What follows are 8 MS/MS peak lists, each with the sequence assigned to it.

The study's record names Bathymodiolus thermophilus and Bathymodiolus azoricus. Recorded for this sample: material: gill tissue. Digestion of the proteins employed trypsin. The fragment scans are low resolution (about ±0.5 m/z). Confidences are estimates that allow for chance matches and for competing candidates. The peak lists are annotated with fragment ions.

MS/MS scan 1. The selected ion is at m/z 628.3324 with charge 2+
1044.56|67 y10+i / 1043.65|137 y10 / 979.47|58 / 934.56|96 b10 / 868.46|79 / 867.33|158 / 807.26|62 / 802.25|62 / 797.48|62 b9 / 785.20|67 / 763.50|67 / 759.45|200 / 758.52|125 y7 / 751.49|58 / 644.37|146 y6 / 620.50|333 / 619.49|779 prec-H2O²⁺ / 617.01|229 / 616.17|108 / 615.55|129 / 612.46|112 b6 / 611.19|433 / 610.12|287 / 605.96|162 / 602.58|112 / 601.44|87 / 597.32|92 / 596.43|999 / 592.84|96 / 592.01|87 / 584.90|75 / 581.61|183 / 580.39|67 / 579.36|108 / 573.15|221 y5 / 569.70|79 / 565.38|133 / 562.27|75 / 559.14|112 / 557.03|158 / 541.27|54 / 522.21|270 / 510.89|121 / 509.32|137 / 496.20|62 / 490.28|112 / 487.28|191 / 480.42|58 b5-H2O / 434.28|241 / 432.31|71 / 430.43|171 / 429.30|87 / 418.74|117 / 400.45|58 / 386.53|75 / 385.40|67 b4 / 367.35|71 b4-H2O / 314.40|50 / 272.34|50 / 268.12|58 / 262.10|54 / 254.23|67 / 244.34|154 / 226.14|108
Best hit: VIATINAGGHM[Oxidation]R (almost certain, 99%)

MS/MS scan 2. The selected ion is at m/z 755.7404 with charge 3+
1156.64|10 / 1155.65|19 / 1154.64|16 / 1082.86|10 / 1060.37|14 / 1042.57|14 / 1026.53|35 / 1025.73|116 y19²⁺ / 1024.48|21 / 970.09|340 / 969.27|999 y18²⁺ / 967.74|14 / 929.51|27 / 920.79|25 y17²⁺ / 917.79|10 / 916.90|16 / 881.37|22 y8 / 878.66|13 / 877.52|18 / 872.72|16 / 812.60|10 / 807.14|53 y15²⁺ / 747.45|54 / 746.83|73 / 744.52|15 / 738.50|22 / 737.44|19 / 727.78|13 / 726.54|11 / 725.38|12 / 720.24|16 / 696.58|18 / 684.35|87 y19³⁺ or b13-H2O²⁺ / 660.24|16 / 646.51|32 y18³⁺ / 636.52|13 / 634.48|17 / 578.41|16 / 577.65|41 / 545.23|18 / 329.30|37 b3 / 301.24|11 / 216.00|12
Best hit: TNIPNIYAIGDIVGQPMLAHK (highly likely, 90%)

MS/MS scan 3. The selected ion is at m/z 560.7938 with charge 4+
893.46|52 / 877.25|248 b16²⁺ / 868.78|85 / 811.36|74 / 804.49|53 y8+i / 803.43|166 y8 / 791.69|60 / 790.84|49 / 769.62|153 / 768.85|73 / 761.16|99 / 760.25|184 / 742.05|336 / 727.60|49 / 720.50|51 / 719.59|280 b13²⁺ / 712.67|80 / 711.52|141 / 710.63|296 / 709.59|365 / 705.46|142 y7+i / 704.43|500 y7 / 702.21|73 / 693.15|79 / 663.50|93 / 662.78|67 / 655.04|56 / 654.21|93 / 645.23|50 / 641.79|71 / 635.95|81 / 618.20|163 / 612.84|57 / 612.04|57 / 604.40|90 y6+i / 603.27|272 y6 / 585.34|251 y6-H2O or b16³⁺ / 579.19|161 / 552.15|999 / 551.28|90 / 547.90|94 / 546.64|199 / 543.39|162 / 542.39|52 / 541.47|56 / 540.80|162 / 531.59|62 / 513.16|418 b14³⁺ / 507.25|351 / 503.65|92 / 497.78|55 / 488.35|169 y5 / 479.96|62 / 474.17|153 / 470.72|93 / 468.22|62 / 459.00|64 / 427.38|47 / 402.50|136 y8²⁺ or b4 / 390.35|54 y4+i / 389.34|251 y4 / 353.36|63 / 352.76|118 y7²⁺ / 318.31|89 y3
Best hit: QTTAHNDDKVTIIVTDVAGNK (highly likely, 90%)

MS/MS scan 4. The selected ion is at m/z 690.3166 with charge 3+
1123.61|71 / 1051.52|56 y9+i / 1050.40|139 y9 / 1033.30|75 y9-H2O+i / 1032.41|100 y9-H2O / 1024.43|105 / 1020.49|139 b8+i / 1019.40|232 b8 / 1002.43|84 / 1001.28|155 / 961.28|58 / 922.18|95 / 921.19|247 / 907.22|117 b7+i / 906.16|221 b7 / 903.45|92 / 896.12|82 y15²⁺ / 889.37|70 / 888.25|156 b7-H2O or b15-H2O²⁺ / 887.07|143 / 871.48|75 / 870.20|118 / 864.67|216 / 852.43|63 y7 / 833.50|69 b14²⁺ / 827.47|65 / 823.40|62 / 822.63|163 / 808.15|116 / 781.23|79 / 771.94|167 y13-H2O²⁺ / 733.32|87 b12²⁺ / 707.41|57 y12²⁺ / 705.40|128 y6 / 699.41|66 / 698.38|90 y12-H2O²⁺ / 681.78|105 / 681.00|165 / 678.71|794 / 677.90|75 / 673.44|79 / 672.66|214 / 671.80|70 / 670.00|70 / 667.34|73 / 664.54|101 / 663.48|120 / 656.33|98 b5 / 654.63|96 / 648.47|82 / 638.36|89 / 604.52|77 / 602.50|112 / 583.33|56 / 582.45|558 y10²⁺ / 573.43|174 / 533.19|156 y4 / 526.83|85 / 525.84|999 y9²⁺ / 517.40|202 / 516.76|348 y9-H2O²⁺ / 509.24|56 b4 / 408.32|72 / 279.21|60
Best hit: MFETFSYLPTM[Oxidation]TAEQTR (almost certain, 99%)

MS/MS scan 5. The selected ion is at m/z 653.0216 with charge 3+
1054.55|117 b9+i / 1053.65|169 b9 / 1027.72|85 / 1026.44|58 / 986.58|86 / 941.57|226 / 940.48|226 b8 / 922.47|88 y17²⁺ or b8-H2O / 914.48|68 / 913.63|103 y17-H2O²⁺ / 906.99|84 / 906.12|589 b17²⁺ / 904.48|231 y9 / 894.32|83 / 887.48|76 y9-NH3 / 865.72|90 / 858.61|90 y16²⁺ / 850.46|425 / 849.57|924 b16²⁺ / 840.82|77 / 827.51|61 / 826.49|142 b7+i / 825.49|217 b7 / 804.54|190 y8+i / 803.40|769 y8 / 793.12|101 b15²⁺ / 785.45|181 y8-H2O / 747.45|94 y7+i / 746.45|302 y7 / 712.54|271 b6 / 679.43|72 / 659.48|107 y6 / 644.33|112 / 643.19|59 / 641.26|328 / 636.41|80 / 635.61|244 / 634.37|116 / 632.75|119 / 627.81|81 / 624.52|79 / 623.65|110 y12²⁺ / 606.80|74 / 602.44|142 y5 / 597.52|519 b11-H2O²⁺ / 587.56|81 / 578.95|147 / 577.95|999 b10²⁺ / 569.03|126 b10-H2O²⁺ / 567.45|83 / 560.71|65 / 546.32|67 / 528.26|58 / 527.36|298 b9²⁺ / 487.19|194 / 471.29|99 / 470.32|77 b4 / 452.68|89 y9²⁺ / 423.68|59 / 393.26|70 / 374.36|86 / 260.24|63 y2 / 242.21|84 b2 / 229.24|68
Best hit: IQDIEIIDLTGSGDNILK (almost certain, 99%)

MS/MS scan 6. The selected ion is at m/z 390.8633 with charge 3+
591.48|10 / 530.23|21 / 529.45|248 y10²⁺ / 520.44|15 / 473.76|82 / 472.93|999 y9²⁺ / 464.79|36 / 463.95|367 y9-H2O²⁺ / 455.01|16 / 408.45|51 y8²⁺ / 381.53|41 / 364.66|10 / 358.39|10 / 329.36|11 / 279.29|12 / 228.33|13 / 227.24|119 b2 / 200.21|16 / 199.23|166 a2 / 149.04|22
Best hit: IIESASGNHDK (almost certain, 99%)

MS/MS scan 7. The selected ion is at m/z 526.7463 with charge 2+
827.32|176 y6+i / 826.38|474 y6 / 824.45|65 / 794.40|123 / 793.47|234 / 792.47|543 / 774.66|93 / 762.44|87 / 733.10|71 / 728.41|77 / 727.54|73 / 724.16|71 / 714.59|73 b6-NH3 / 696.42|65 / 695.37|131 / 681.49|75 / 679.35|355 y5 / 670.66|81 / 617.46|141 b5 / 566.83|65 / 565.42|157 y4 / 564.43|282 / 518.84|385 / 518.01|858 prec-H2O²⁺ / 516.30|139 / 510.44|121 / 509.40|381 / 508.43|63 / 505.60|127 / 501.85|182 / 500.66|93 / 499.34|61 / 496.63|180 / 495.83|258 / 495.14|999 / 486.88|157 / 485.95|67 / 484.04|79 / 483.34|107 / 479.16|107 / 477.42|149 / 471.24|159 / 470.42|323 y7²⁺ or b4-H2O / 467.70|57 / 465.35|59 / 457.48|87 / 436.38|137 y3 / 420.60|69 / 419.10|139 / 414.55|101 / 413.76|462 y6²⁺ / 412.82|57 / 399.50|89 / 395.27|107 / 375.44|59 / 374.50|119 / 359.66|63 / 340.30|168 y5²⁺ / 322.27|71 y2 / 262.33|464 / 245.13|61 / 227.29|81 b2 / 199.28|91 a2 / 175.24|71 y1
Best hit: ILM[Oxidation]NENM[Oxidation]R (almost certain, 99%)

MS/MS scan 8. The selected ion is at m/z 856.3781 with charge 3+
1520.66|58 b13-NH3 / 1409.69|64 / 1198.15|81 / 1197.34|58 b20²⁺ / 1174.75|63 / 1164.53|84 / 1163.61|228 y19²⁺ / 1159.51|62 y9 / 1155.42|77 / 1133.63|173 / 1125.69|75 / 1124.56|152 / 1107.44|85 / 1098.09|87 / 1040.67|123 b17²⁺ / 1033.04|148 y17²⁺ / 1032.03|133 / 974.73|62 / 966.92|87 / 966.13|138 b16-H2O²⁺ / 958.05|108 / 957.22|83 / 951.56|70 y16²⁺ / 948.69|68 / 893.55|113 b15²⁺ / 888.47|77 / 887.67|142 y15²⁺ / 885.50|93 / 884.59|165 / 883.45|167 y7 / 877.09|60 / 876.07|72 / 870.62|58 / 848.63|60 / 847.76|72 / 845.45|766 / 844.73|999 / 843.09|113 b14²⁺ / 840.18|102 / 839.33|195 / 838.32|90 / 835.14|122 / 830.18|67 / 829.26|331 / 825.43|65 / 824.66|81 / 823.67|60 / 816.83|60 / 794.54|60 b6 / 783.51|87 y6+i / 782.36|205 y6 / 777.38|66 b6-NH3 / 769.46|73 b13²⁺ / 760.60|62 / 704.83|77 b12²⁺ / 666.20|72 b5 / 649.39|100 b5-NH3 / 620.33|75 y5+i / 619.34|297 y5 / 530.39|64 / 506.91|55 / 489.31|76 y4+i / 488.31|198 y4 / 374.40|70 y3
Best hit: QLNFYKPADDSEEM[Oxidation]TYMNAQR (almost certain, 99%)